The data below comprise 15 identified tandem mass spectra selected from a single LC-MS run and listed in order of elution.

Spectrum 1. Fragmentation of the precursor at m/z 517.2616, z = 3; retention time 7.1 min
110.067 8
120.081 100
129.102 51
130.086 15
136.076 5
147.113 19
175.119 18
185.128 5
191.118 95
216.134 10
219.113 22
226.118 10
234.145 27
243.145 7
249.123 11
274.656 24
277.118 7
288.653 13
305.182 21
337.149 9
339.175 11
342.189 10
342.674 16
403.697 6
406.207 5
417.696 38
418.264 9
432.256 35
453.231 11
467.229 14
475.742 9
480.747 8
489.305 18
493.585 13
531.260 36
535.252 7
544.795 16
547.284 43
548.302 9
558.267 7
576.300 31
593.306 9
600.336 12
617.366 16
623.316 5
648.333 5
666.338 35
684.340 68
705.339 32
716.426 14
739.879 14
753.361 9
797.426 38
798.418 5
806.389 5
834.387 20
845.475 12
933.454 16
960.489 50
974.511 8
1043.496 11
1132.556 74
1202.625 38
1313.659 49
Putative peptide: AFENKYIHDKER
ID confidence: 99%
Competing matches: none
Share of listed intensity explained: 52%; Measured neutral mass: 1548.763 Da; Order taken from the database: K10-E11
Annotation: y1 (175.119) | y3 (432.256) | y4 (547.284) | y5 (684.340) | y5^2 (342.674) | y6 (797.426) | y7 (960.489) | y7^2 (480.747) | y8^2 (544.795) | y9 (1202.625) | y10^2 (666.338) | y11^2 (739.879) | y11^3 (493.585) | b2 (219.113) | b6 (753.361) | y9-NH3^2 (593.306) | y10-H2O (1313.659) | a2 (191.118) | internal NK (243.145) | internal FE-CO (249.123) | internal FE (277.118) | internal NKY (406.207) | internal ENKY (535.252) | imm F (120.081) | imm Y (136.076)

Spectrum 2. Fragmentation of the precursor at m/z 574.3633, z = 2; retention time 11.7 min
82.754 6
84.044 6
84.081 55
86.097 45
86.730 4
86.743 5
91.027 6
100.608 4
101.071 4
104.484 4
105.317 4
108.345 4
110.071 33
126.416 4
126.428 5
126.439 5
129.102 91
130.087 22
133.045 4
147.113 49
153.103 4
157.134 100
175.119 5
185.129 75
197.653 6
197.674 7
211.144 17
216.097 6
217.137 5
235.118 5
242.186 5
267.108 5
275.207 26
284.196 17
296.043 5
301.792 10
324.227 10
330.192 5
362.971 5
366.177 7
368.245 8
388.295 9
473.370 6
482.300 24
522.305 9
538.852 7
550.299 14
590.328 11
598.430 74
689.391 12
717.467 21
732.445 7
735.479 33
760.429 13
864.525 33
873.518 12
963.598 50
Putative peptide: ALVEHPLIKK
ID confidence: 99%
Competing matches: none
Share of listed intensity explained: 83%; Measured neutral mass: 1146.712 Da; Order taken from the database: P6-L7
Annotation: y1 (147.113) | y2 (275.207) | y3 (388.295) | y5 (598.430) | y6 (735.479) | y6^2 (368.245) | y7 (864.525) | y8 (963.598) | y8^2 (482.300) | y9^2 (538.852) | b2 (185.129) | b3 (284.196) | b5 (550.299) | b7 (760.429) | b8 (873.518) | y1-H2O (129.102) | y1-NH3 (130.087) | a2 (157.134) | a5 (522.305) | internal PL (211.144) | internal HP (235.118) | internal IK (242.186) | internal EH (267.108) | internal PLI (324.227) | internal VEH (366.177) | imm E-H2O (84.044) | imm K-NH3 (84.081) | imm L/I (86.097) | imm H (110.071)

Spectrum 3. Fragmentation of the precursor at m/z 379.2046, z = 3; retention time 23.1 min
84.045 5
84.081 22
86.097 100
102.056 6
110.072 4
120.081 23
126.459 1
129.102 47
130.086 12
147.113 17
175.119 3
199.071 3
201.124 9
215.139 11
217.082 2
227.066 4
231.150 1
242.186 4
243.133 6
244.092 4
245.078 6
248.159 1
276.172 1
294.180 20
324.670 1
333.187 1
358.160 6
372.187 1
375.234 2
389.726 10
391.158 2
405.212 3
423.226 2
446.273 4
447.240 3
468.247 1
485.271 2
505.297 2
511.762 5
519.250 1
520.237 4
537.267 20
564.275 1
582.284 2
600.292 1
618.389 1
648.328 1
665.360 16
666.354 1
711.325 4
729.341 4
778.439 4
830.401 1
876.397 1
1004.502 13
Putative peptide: IEDLKNEFK
ID confidence: 99%
Competing matches: none
Share of listed intensity explained: 88%; Measured neutral mass: 1134.592 Da; Order taken from the database: none
Annotation: y1 (147.113) | y2 (294.180) | y3 (423.226) | y4 (537.267) | y5 (665.360) | y5^2 (333.187) | y6 (778.439) | y6^2 (389.726) | y7^2 (447.240) | y8^2 (511.762) | b2 (243.133) | b3 (358.160) | y1-H2O (129.102) | y1-NH3 (130.086) | y2-H2O (276.172) | y3-H2O (405.212) | y4-H2O (519.250) | y4-NH3 (520.237) | y5-NH3 (648.328) | y5-NH3^2 (324.670) | y8-H2O (1004.502) | a2 (215.139) | internal ED-CO (217.082) | internal ED-H2O (227.066) | internal LK (242.186) | internal NE (244.092) | internal ED (245.078) | internal KNE (372.187) | internal LKNE (485.271) | imm E-H2O (84.045) | imm K-NH3 (84.081) | imm L/I (86.097) | imm E (102.056) | imm F (120.081)

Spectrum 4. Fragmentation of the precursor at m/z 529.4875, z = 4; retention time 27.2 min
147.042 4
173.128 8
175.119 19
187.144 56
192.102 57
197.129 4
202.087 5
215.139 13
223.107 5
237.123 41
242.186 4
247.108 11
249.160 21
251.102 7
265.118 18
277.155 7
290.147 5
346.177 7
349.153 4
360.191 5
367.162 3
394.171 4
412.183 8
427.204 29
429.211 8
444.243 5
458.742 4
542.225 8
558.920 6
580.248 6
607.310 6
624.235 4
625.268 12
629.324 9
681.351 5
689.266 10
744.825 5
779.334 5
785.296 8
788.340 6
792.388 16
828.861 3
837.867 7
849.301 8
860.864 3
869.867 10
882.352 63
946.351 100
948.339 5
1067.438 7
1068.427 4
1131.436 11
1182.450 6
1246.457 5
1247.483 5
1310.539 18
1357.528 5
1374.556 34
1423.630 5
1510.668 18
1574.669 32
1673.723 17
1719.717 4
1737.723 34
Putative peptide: YTIYSIKDGQPC(+57.02)M(+15.99)DHDR
ID confidence: 99%
Competing matches: none
Share of listed intensity explained: 72%; Measured neutral mass: 2113.921 Da; Order taken from the database: Y1-T2, S5-I6, G9-Q10
Annotation: y1 (175.119) | y2 (290.147) | y3 (427.204) | y4 (542.225) | y5 (689.266) | y6 (849.301) | y7 (946.351) | y9 (1131.436) | y10 (1246.457) | y11 (1374.556) | y13 (1574.669) | y14 (1737.723) | b2 (265.118) | y5-CH4SO (625.268) | y6-CH4SO (785.296) | y7-CH4SO (882.352) | y9-CH4SO (1067.438) | y11-NH3 (1357.528) | y12-CH4SO (1423.630) | y13-CH4SO (1510.668) | y14-H2O (1719.717) | y14-NH3^2 (860.864) | b2-H2O (247.108) | b3-H2O (360.191) | a2 (237.123) | internal TI-CO (187.144) | internal TI-H2O (197.129) | internal TI (215.139) | internal YS-CO (223.107) | internal IK (242.186) | internal IY-CO (249.160) | internal YS (251.102) | internal IY (277.155) | internal KDGQ (429.211) | internal SIKD (444.243)

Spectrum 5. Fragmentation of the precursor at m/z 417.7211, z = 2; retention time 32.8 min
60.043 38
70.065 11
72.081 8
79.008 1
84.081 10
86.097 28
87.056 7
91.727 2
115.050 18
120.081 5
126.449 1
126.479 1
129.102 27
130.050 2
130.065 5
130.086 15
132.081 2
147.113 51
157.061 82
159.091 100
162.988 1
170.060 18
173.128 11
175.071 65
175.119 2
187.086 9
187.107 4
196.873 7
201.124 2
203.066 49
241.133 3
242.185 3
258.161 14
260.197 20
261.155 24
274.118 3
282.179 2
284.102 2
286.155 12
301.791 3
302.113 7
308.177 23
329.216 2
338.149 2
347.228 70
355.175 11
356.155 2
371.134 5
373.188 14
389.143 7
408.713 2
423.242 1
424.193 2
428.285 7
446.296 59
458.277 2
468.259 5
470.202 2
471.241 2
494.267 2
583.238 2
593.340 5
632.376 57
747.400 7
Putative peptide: SDWVSIK
ID confidence: 99%
Competing matches: none
Share of listed intensity explained: 76%; Measured neutral mass: 833.428 Da; Order taken from the database: none
Annotation: y1 (147.113) | y2 (260.197) | y3 (347.228) | y4 (446.296) | y5 (632.376) | y6 (747.400) | b2 (203.066) | b3 (389.143) | y1-H2O (129.102) | y1-NH3 (130.086) | y2-H2O (242.185) | y3-H2O (329.216) | y4-H2O (428.285) | y5-NH3^2 (308.177) | b3-H2O (371.134) | b4-H2O (470.202) | a2 (175.071) | parent-H2O^2 (408.713) | internal SI-CO (173.128) | internal VS (187.107) | internal SI (201.124) | internal WV-CO (258.161) | internal DW-CO (274.118) | internal WV (286.155) | internal DW (302.113) | internal WVS-H2O (355.175) | internal WVS (373.188) | imm S (60.043) | imm V (72.081) | imm K-NH3 (84.081) | imm L/I (86.097) | imm W (159.091)

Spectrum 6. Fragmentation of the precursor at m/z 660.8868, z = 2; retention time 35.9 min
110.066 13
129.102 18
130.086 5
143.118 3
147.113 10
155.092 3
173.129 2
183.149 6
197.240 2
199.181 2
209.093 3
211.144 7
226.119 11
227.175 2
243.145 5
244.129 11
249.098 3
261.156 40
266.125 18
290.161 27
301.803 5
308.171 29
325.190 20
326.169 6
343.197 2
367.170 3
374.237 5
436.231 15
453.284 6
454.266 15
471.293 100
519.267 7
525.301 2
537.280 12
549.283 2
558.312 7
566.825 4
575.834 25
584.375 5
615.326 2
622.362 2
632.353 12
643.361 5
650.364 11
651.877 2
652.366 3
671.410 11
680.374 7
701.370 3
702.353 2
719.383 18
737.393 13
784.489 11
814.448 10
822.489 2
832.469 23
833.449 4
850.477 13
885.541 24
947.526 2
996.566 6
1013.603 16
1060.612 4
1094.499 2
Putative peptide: GIHQTISIPLNK
ID confidence: 99%
Competing matches: none
Share of listed intensity explained: 86%; Measured neutral mass: 1319.759 Da; Order taken from the database: G1-I2
Annotation: y1 (147.113) | y2 (261.156) | y3 (374.237) | y4 (471.293) | y5 (584.375) | y6 (671.410) | y7 (784.489) | y8 (885.541) | y9 (1013.603) | y10^2 (575.834) | b3 (308.171) | b4 (436.231) | b5 (537.280) | b6 (650.364) | b7 (737.393) | b8 (850.477) | b9 (947.526) | b10 (1060.612) | y1-H2O (129.102) | y1-NH3 (130.086) | y2-H2O (243.145) | y2-NH3 (244.129) | y4-H2O (453.284) | y4-NH3 (454.266) | y9-NH3 (996.566) | y10-H2O^2 (566.825) | b3-H2O (290.161) | b5-H2O (519.267) | b6-H2O (632.353) | b7-H2O (719.383) | b8-H2O (832.469) | b8-NH3 (833.449) | a2 (143.118) | a6 (622.362) | a8 (822.489) | parent-H2O^2 (651.877) | parent-NH3^2 (652.366) | internal IP-CO (183.149) | internal IP (211.144) | internal HQ (266.125) | internal PLN (325.190) | internal QTI (343.197) | internal HQT (367.170)

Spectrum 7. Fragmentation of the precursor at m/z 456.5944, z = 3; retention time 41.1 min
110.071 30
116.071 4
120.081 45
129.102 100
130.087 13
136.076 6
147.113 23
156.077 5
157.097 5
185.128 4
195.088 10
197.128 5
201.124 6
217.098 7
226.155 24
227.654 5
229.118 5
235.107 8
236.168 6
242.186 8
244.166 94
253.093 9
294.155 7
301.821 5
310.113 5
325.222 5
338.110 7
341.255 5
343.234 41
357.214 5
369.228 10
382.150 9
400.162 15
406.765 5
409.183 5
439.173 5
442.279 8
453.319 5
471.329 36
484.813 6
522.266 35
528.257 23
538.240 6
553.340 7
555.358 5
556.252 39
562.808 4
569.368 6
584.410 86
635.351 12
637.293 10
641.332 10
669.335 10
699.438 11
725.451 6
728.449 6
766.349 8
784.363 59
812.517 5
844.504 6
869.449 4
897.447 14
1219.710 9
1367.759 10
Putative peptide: FDHGVLDIKVPK
ID confidence: 99%
Competing matches: none
Share of listed intensity explained: 85%; Measured neutral mass: 1366.761 Da; Order taken from the database: F1-D2, G4-V5
Annotation: y1 (147.113) | y2 (244.166) | y3 (343.234) | y4 (471.329) | y4^2 (236.168) | y5 (584.410) | y6 (699.438) | y7 (812.517) | y7^2 (406.765) | y9^2 (484.813) | y10^2 (553.340) | y10^3 (369.228) | b3 (400.162) | b5 (556.252) | b6 (669.335) | b7 (784.363) | b8 (897.447) | b10^2 (562.808) | y1-H2O (129.102) | y1-NH3 (130.087) | y2-H2O (226.155) | y3-H2O (325.222) | y4-H2O (453.319) | y4-NH3^2 (227.654) | b3-H2O (382.150) | b4-H2O (439.173) | b5-H2O (538.240) | b7-H2O (766.349) | a2 (235.107) | a5 (528.257) | a8 (869.449) | parent (1367.759) | internal GV (157.097) | internal HG (195.088) | internal VP (197.128) | internal LD-CO (201.124) | internal LD (229.118) | internal IK (242.186) | internal DH (253.093) | internal HGV (294.155) | internal DHG (310.113) | internal IKV (341.255) | internal DIK (357.214) | internal DHGV (409.183) | imm H (110.071) | imm F (120.081)

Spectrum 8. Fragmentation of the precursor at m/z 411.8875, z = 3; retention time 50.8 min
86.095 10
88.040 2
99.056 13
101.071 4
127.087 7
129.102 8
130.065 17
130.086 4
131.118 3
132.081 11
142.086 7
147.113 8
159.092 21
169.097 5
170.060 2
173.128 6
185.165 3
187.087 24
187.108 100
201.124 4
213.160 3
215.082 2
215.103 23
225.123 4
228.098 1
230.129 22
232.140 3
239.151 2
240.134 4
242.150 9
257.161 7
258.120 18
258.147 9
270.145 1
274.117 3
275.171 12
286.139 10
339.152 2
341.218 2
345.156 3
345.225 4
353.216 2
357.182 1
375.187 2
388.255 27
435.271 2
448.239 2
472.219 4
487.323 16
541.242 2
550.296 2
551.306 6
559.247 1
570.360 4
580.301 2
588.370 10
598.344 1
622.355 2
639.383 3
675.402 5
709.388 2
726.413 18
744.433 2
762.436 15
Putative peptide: DVAWSSTVLQK
ID confidence: 99%
Competing matches: none
Share of listed intensity explained: 64%; Measured neutral mass: 1232.641 Da; Order taken from the database: D1-V2
Annotation: y1 (147.113) | y2 (275.171) | y3 (388.255) | y4 (487.323) | y5 (588.370) | y6 (675.402) | y7 (762.436) | b2 (215.103) | b3 (286.139) | b4 (472.219) | b5 (559.247) | y1-H2O (129.102) | y1-NH3 (130.086) | y2-H2O (257.161) | y5-H2O (570.360) | y10-NH3^2 (551.306) | b5-H2O (541.242) | a1 (88.040) | a2 (187.108) | a3 (258.147) | internal TV-CO (173.128) | internal VL-CO (185.165) | internal TV (201.124) | internal VL (213.160) | internal LQ (242.150) | internal WS (274.117) | internal VLQ (341.218) | internal AWS (345.156) | internal SSTV (375.187) | imm L/I (86.095) | imm Q (101.071) | imm W (159.092)

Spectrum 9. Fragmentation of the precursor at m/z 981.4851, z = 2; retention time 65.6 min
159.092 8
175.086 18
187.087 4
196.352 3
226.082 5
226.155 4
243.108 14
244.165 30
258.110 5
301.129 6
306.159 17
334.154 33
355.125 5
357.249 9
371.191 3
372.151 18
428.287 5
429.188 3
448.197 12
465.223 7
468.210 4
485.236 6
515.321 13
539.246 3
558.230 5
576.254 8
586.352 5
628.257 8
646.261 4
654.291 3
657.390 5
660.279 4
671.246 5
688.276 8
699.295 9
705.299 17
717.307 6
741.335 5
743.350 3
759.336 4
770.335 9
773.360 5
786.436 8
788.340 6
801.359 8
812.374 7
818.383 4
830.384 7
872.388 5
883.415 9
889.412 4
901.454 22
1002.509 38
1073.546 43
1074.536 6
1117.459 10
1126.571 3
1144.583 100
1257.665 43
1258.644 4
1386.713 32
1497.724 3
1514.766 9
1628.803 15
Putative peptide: FWNQEIAATDEAASALPK
ID confidence: 99%
Competing matches: none
Share of listed intensity explained: 78%; Measured neutral mass: 1960.956 Da; Order taken from the database: F1-W2, P17-K18
Annotation: y2 (244.165) | y3 (357.249) | y4 (428.287) | y5 (515.321) | y6 (586.352) | y7 (657.390) | y8 (786.436) | y9 (901.454) | y10 (1002.509) | y11 (1073.546) | y12 (1144.583) | y13 (1257.665) | y14 (1386.713) | y15 (1514.766) | y16 (1628.803) | b2 (334.154) | b3 (448.197) | b4 (576.254) | b5 (705.299) | b6 (818.383) | b7 (889.412) | y2-H2O (226.155) | y12-H2O (1126.571) | y15-NH3 (1497.724) | b5-NH3 (688.276) | b6-NH3 (801.359) | b7-NH3 (872.388) | a2 (306.159) | internal NQ (243.108) | internal QE (258.110) | internal WN (301.129) | internal QEI (371.191) | internal NQE (372.151) | internal WNQ (429.188) | internal NQEI (485.236) | internal WNQE (558.230) | imm W (159.092)

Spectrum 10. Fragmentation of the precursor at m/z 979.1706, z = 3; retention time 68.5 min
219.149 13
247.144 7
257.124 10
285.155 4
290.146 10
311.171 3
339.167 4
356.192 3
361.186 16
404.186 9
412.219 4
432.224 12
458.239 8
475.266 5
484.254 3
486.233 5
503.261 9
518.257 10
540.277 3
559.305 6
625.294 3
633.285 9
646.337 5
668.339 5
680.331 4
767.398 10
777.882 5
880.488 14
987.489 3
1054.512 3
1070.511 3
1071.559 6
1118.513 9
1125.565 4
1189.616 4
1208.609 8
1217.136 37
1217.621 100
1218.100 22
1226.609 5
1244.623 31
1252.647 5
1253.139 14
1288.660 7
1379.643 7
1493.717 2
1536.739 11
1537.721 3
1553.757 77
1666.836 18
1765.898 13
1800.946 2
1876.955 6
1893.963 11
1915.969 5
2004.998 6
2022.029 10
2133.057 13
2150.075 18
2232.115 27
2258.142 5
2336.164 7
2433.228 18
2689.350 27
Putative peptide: FVNAAPSVQQQVIPPDLGGIRDDVEDR
ID confidence: 99%
Competing matches: none
Share of listed intensity explained: 66%; Measured neutral mass: 2934.490 Da; Order taken from the database: F1-V2, S7-V8, L17-D22, V24-E25, D26-R27
Annotation: y2 (290.146) | y4 (518.257) | y5 (633.285) | y11 (1244.623) | y12^2 (680.331) | y14 (1553.757) | y15 (1666.836) | y16 (1765.898) | y17 (1893.963) | y18 (2022.029) | y19 (2150.075) | y21 (2336.164) | y22 (2433.228) | y22^2 (1217.136) | y23^2 (1252.647) | y25 (2689.350) | b2 (247.144) | b3 (361.186) | b4 (432.224) | b5 (503.261) | y11-H2O (1226.609) | y14-NH3 (1536.739) | y17-NH3 (1876.955) | y18-NH3 (2004.998) | y19-NH3 (2133.057) | y20-NH3 (2232.115) | y22-NH3^2 (1208.609) | b5-NH3 (486.233) | a2 (219.149) | a5 (475.266) | internal QQ (257.124) | internal VNA (285.155) | internal VQQ (356.192) | internal PSVQ (412.219) | internal VQQQ (484.254) | internal PSVQQ (540.277) | internal PSVQQQ (668.339) | y23^2 iso1 (1253.139)

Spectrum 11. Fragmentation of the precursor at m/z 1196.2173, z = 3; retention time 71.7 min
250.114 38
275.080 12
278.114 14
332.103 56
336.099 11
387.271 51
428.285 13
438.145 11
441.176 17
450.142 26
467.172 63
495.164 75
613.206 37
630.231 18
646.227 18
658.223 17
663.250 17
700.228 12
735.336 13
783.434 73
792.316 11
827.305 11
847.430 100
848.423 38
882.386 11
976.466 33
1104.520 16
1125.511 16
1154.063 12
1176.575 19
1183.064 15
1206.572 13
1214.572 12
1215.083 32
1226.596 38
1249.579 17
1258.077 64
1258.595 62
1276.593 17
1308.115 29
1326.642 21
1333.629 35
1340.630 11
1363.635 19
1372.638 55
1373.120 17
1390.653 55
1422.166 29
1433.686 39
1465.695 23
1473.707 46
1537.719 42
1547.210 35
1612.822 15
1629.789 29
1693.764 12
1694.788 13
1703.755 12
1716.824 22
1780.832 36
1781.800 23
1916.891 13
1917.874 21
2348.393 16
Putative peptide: GC(+57.02)NYYSVEVSGPGADLHSGVFGGTAQEPM(+15.99)TDLVR
ID confidence: 90%
Competing matches: none
Share of listed intensity explained: 53%; Measured neutral mass: 3585.630 Da; Order taken from the database: G1-N3, S6-V9, G11-L16, S18-V20, T24-A25, P28-D31, L32-R34
Annotation: y3 (387.271) | y7 (847.430) | y8 (976.466) | y9 (1104.520) | y11 (1276.593) | y12 (1333.629) | y13 (1390.653) | y14 (1537.719) | y17 (1780.832) | y18 (1917.874) | y24^2 (1214.572) | y25^2 (1258.077) | b3 (332.103) | b4 (495.164) | b5 (658.223) | y7-CH4SO (783.434) | y11-H2O (1258.595) | y13-H2O (1372.638) | y25-NH3^2 (1249.579) | y27-NH3^2 (1363.635) | b7-NH3 (827.305) | a5 (630.231) | internal C(+57.02)N (275.080) | internal NYY (441.176) | y24^2 iso1 (1215.083)

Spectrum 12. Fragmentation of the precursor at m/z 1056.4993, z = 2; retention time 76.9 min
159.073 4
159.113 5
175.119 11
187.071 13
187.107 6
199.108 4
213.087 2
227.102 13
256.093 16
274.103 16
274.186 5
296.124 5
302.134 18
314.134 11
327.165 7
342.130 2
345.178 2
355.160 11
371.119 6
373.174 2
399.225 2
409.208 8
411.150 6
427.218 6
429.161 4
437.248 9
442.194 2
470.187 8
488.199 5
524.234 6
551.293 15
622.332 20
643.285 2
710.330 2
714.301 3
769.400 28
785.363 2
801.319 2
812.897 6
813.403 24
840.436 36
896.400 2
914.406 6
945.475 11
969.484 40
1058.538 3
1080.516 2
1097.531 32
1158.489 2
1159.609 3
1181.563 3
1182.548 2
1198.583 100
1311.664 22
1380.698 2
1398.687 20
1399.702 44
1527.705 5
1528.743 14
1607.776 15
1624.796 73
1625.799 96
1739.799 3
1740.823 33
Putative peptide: GESVDPESITQEAFANYVR
ID confidence: 99%
Competing matches: none
Share of listed intensity explained: 79%; Measured neutral mass: 2110.984 Da; Order taken from the database: G1-E2, P6-E7
Annotation: y1 (175.119) | y2 (274.186) | y3 (437.248) | y4 (551.293) | y5 (622.332) | y6 (769.400) | y7 (840.436) | y8 (969.484) | y9 (1097.531) | y10 (1198.583) | y11 (1311.664) | y12 (1398.687) | y14 (1624.796) | y14^2 (812.897) | y15 (1739.799) | b2 (187.071) | b3 (274.103) | b4 (373.174) | b5 (488.199) | b7 (714.301) | b8 (801.319) | b9 (914.406) | y9-NH3 (1080.516) | y10-NH3 (1181.563) | y12-H2O (1380.698) | y14-NH3 (1607.776) | b3-H2O (256.093) | b4-H2O (355.160) | b5-H2O (470.187) | b9-H2O (896.400) | a4 (345.178) | internal SV-CO (159.113) | internal SV (187.107) | internal PE-CO (199.108) | internal DP (213.087) | internal PE (227.102) | internal PES-H2O (296.124) | internal SVD (302.134) | internal PES (314.134) | internal DPE (342.130) | internal PESI (427.218) | internal DPES (429.161) | y14 iso1 (1625.799)

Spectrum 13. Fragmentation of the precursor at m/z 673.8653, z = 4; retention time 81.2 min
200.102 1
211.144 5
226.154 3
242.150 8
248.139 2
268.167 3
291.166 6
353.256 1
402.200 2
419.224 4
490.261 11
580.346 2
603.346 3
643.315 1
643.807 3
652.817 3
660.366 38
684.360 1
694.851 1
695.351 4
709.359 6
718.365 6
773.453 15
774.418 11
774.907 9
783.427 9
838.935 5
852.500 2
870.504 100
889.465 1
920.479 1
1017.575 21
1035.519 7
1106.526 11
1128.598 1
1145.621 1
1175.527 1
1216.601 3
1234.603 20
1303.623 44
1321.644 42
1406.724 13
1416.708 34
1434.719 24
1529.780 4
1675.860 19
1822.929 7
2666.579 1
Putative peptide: KPTDELVHDAQSIIQFPIGLAQSGK
ID confidence: 99%
Competing matches: none
Share of listed intensity explained: 93%; Measured neutral mass: 2691.432 Da; Order taken from the database: K1-P2, T3-L6, S23-K25
Annotation: y3 (291.166) | y4 (419.224) | y5 (490.261) | y6 (603.346) | y7 (660.366) | y8 (773.453) | y9 (870.504) | y10 (1017.575) | y11 (1145.621) | b2 (226.154) | b6 (684.360) | b7 (783.427) | b8 (920.479) | b9 (1035.519) | b10 (1106.526) | b11 (1234.603) | b12 (1321.644) | b13 (1434.719) | b14^2 (774.418) | b15 (1675.860) | b16 (1822.929) | y4-NH3 (402.200) | y9-H2O (852.500) | y11-NH3 (1128.598) | b11-H2O (1216.601) | b12-H2O (1303.623) | b12-NH3^2 (652.817) | b13-H2O (1416.708) | b13-NH3^2 (709.359) | b14-H2O (1529.780) | a13 (1406.724) | internal AQ (200.102) | internal PI (211.144) | internal IQ (242.150) | internal PIG (268.167) | internal PIGLAQ (580.346)

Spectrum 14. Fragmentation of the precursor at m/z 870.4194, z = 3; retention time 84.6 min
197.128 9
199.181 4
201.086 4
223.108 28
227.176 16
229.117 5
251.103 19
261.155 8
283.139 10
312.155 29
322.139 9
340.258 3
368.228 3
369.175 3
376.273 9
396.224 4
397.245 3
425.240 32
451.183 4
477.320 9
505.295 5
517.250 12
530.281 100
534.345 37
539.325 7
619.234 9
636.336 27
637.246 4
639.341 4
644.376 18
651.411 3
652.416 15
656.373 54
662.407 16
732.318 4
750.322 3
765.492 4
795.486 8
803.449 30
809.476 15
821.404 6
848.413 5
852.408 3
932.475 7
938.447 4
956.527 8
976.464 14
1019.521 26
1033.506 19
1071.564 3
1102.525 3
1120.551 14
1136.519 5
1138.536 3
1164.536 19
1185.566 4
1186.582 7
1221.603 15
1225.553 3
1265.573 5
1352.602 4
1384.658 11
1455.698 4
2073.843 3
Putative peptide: SYAEGELAFSVAYTTSEFPANLNK
ID confidence: 99%
Competing matches: none
Share of listed intensity explained: 36%; Measured neutral mass: 2608.236 Da; Order taken from the database: S1-Y2, G5-E6, A8-F9, S10-V11, P19-L22, N23-K24
Annotation: y2 (261.155) | y6 (656.373) | y7 (803.449) | y8 (932.475) | y9 (1019.521) | y10 (1120.551) | y11 (1221.603) | y12 (1384.658) | y13 (1455.698) | y15^2 (821.404) | b2 (251.103) | b3 (322.139) | b4 (451.183) | b6 (637.246) | b7 (750.322) | b12 (1225.553) | y6-NH3 (639.341) | b6-H2O (619.234) | b7-H2O (732.318) | b11-H2O (1136.519) | a2 (223.108) | internal PAN (283.139) | internal PANL (396.224)

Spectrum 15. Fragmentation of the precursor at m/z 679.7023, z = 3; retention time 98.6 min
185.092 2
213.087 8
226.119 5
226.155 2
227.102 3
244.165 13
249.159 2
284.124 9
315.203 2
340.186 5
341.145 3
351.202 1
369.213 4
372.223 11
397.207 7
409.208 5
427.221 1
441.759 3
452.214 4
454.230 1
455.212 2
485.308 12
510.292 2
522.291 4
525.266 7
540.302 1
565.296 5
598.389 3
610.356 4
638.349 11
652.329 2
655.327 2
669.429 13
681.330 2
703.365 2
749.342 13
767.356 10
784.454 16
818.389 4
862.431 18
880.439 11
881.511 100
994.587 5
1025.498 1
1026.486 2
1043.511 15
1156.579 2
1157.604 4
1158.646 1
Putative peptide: DPQPELSIYLPDAIIGAPK
ID confidence: 99%
Competing matches: none
Share of listed intensity explained: 84%; Measured neutral mass: 2036.085 Da; Order taken from the database: D1-P2, P4-S7, P18-K19
Annotation: y2 (244.165) | y3 (315.203) | y4 (372.223) | y5 (485.308) | y6 (598.389) | y7 (669.429) | y8 (784.454) | y9 (881.511) | y10 (994.587) | b2 (213.087) | b3 (341.145) | b7 (767.356) | b8 (880.439) | b9 (1043.511) | b10 (1156.579) | y2-H2O (226.155) | b7-H2O (749.342) | b8-H2O (862.431) | b9-H2O (1025.498) | b9-NH3 (1026.486) | a2 (185.092) | internal PQ (226.119) | internal PE (227.102) | internal PDA (284.124) | internal PEL (340.186) | internal LPDA (397.207) | internal PELS (427.221) | internal PQPE (452.214) | internal PDAII (510.292) | internal PELSI (540.302) | internal PQPEL (565.296) | internal PQPELS (652.329) | internal PELSIY (703.365)

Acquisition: The material is from Sordaria macrospora. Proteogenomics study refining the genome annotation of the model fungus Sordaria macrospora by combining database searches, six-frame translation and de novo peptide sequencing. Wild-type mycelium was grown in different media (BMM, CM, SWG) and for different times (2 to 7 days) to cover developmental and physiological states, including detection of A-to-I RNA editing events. Sample conditions: strain: R19027 (wild type); genotype: wild type; genome: PRJNA391581; material: mycelium; time: 7 days; medium: BMM liquid medium; method: trypsin digestion, pH 8. Proteins were subjected to digestion with trypsin.